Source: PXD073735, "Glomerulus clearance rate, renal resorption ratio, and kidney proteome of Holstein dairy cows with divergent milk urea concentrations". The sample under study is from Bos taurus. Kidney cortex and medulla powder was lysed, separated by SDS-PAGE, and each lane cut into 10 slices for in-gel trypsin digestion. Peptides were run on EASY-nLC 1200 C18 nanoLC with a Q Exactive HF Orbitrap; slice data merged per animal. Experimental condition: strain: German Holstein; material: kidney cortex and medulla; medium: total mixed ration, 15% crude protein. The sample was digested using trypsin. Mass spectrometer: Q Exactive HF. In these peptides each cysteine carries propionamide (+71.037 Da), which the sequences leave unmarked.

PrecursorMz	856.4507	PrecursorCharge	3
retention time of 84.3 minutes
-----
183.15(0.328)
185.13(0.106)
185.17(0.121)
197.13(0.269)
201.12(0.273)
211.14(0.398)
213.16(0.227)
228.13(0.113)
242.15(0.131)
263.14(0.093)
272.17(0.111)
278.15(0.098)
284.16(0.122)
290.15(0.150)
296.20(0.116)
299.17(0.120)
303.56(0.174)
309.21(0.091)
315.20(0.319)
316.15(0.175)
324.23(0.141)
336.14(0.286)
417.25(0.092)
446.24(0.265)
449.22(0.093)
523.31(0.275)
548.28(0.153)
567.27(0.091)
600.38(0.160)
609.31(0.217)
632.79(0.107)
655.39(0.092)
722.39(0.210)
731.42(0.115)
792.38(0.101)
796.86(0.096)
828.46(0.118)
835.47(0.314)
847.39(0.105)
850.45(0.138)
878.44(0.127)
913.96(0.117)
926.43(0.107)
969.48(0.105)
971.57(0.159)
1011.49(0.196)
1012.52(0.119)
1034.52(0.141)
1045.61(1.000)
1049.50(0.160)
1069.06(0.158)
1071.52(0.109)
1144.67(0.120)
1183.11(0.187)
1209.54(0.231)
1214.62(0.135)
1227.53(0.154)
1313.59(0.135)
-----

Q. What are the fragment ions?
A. [(1045.61, "y9+"), (315.20, "y3+"), (835.47, "y7+"), (336.14, "b3+"), (523.31, "y9++"), (201.12, "y2-NH3+"), (446.24, "y4+"), (1209.54, "b11-H2O+"), (609.31, "y5+"), (722.39, "y6+"), (600.38, "int. PLLLY"), (1227.53, "b11+"), (548.28, "b5+"), (324.23, "int. PLL"), (850.45, "prec-H2O+++"), (1144.67, "y10+"), (296.20, "int. PVV"), (731.42, "int. PLLLYM"), (449.22, "b4+"), (417.25, "int. GFIV")]

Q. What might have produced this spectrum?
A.
  MGFIVYGNEESPVVPLLLYMPAK, probability 0.99

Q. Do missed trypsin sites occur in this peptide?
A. Missed cleavages: none.